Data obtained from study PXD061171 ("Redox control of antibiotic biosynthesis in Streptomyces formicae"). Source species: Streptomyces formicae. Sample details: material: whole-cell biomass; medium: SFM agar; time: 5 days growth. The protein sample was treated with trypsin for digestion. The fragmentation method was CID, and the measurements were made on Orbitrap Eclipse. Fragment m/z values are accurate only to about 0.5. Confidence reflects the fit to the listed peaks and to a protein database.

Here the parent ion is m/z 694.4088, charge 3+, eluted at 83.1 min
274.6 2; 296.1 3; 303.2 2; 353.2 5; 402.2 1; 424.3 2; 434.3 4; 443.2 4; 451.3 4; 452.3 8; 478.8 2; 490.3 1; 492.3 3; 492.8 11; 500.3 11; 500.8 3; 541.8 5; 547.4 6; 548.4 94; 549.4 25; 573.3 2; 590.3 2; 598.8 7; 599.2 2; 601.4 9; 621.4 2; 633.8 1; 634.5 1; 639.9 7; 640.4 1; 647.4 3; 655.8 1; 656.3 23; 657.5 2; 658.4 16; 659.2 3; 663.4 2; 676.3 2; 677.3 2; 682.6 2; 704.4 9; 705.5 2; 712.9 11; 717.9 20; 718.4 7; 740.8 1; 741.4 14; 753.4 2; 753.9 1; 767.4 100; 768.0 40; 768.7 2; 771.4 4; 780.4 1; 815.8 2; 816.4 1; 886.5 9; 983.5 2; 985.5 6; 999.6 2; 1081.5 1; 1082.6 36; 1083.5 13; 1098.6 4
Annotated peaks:
451.3 → y1 +K(+304.21)
548.4 → y2 +P
274.6 → y2^2
647.4 → y3 +V
704.4 → y4 +G
452.3 → y6^2 +VV
999.6 → y7 +P
500.3 → y7^2
1098.6 → y8 +V
1082.6 → b7
541.8 → b7^2
639.9 → b9^2 +PV
717.9 → b11^2 +VG
767.4 → b12^2 +V
434.3 → y1-NH3
549.4 → y2 13C
705.5 → y4 13C
1083.5 → b7 13C
Peptide: (+304.21)-LTDEYGVPVVGVPK(+304.21) (confidence 99%)
Modifications: a TMTpro tag on the N-terminus and a TMTpro tag on K14; Molecular formula: C84[13C]14H159N17[15N]4O27; Mass error: -0.9 ppm; Bond coverage: 8 of 13; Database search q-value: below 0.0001; Source protein: Pyrophosphate--fructose 6-phosphate 1-phosphotransferase (pfp, A0A291Q5P3); Position in protein: 112-125; Species: Streptomyces formicae; Order not shown by the fragments: L1-G6